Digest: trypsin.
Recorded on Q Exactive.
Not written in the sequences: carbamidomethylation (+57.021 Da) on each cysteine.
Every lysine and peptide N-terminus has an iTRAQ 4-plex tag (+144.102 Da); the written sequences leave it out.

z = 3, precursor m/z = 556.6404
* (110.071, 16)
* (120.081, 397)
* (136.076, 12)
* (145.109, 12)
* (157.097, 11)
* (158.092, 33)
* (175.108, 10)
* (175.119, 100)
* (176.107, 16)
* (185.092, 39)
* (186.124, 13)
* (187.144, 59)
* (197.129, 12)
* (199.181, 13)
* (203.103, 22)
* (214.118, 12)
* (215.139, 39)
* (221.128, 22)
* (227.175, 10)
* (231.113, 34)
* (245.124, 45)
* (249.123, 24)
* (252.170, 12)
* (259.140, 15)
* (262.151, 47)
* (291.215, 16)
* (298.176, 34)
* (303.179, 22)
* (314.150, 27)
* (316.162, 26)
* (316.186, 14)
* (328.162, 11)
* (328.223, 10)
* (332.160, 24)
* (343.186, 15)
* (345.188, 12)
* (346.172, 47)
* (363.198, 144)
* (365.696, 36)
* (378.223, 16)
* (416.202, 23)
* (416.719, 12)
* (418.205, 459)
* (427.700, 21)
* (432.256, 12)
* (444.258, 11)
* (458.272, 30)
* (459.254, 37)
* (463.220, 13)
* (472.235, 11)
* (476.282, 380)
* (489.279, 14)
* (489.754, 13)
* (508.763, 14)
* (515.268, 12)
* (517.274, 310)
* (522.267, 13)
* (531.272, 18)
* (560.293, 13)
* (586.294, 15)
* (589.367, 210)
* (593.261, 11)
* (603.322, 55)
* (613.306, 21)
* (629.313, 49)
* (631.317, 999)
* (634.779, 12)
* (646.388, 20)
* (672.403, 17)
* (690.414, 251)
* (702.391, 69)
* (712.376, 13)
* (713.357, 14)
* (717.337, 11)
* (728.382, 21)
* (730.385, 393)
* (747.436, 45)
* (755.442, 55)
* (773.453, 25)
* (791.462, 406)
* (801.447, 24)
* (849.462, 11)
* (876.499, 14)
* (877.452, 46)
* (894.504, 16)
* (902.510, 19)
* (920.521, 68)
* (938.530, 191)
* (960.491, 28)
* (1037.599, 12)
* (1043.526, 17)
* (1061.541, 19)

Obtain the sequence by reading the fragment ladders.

In neutral form, the 3+ precursor at m/z 556.6404 has a mass of 1666.899 Da.

y series | from C-terminus | start H2O + H+ (19.018):
y1 175.119: +156.101 = R
y2 262.151: +87.032 = S
y3 363.198: +101.047 = T
y4 476.282: +113.084 = L/I
y5 589.367: +113.085 = L/I
y6 690.414: +101.047 = T
y7 791.462: +101.048 = T
y8 938.530: +147.068 = F
y9 1037.599: +99.069 = V
Delta mass, final y ion to intact peptide (MH+): 630.31 = a stretch of undetermined residues

b-ion series, N-terminus onward, starting at 1.007 (a proton):
b2 303.179: +302.172 = a gap that fits A + S, or G + T, after taking off the terminal +144.10 (order open)
b3 418.205: +115.026 = D
b4 517.274: +99.069 = V
b5 631.317: +114.043 = N
b6 730.385: +99.068 = V
b7 877.452: +147.067 = F

What the steps support is (302.172 Da)DVNVFTTLLTSR; they leave the rest open. Any L could be I.

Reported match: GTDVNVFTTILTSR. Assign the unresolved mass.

302.172: [iTRAQ4plex]-GT, 302.171 by calculation
Its calculated mass is 1666.901 Da, and the precursor gives 1666.899.

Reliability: 99%
Ion assignments:
ion	m/z
imm F	120.081
tag ion	145.109
y1-NH3	158.092
internal-TT-CO	175.108
y1	175.119
internal-TT-H2O	185.092
internal-VN-CO	186.124
internal-TI-CO	187.144
internal-TI-H2O	197.129
internal-IL-CO	199.181
internal-TT	203.103
internal-VN	214.118
internal-TI	215.139
internal-FT-CO	221.128
internal-IL	227.175
internal-FT-H2O	231.113
y2-NH3	245.124
internal-FT	249.123
y2	262.151
internal-TTI-H2O	298.176
b2	303.179
internal-TTI	316.186
internal-TIL	328.223
y3-H2O	345.188
y3-NH3	346.172
y3	363.198
b3	418.205
y4-H2O	458.272
y4-NH3	459.254
y4	476.282
a4	489.279
b4	517.274
y5	589.367
a5	603.322
b5-H2O	613.306
b5	631.317
y6-H2O	672.403
y6	690.414
a6	702.391
b6-H2O	712.376
b6-NH3	713.357
b6	730.385
y7-H2O	773.453
y7	791.462
a7	849.462
b7	877.452
y8-H2O	920.521
y8	938.530
b8-H2O	960.491
y9	1037.599
b9-H2O	1061.541